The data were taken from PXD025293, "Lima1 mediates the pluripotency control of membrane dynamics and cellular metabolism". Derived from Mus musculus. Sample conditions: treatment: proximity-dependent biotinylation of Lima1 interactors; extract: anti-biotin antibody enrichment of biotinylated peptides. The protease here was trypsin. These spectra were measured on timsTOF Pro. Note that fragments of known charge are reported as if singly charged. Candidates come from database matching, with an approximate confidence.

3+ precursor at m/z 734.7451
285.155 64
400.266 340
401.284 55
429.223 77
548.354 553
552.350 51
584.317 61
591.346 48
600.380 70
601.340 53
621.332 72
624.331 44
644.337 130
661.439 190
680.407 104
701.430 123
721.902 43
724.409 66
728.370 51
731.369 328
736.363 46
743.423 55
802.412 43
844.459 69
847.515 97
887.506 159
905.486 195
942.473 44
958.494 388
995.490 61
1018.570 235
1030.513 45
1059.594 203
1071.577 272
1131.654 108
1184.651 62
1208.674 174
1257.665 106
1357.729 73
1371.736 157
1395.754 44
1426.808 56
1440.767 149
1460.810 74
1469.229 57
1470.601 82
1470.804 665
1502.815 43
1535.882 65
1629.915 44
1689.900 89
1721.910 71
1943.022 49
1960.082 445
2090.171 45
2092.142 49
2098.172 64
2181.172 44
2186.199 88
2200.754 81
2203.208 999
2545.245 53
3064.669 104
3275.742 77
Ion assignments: 400.266 y3 +PRK, 644.337 y5 +ED, 731.369 y6 +S, 844.459 y7 +L, 958.494 y8 +N, 1071.577 y9 +L, 1184.651 y10 +L, 1460.810 y12 +YL, 887.506 y15^2 +SIL, 1960.082 y16 +W, 429.223 b3 +NKW, 905.486 b7, 1018.570 b8 +L, 1131.654 b9 +L, 584.317 y10-NH3^2, 721.902 y12-H2O^2, 724.409 b6-H2O
Sequence: NKWSILYLLLNLSEDPRK
Estimated probability: 99%
Elemental formula: C102H164N26O28; Theoretical neutral mass: 2201.2208 Da; Explained intensity: 35%; Bonds covered: 11 of 17; Protein: Gamma-tubulin complex component 3 (Tubgcp3, P58854); Taxon: Mus musculus; Measured neutral mass: 2201.213 Da; Residues the ladder does not order: N1-K2, S4-L6, E14-D15, P16-K18